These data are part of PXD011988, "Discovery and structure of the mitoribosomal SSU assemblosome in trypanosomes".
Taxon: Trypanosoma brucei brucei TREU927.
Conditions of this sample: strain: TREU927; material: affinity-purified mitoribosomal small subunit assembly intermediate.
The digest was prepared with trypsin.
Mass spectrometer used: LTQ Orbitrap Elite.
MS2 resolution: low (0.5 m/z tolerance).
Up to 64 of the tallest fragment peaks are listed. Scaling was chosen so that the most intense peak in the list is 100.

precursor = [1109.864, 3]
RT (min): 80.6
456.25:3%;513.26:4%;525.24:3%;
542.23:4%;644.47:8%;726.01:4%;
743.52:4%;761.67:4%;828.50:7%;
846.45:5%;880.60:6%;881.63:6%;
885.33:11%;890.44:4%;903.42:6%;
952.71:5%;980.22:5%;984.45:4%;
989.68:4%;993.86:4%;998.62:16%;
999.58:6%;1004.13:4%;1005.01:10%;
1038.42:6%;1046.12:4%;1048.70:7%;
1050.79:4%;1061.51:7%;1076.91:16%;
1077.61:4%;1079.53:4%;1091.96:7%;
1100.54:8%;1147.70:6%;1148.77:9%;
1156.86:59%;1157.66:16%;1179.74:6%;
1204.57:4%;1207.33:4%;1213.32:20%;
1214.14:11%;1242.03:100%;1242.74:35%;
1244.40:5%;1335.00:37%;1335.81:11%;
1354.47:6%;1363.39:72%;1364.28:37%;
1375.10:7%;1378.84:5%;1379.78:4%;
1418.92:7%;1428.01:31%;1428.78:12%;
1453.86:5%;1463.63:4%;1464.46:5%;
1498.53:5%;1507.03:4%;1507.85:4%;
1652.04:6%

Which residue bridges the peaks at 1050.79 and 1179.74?
The gap amounts to 128.95; the matching residue is glutamate (E) at residue mass 129.04.

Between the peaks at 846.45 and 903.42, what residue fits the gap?
The gap comes to 56.97. The residue that fits is glycine (G), residue mass 57.02.

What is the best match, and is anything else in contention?
ESVSAEGWGIC(+57.02)GVETDEAAAEEGLHVAALTLR
Confidence: very high

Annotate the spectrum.
456.25: b5-H2O, 644.47: y6, 726.01: y14++, 743.52: y7, 846.45: b8, 880.60: y8, 885.33: b9-H2O, 903.42: b9, 998.62: y19++, 1005.01: y29+++, 1050.79: y10, 1076.91: y21++, 1156.86: y22++, 1179.74: y11, 1213.32: y23++, 1242.03: y24++, 1335.00: y25++, 1363.39: y26++, 1428.01: y27++

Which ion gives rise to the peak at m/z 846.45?
That's b8 at m/z 846.45, in other words the first 8 residues (ESVSAEGW), charge 1+.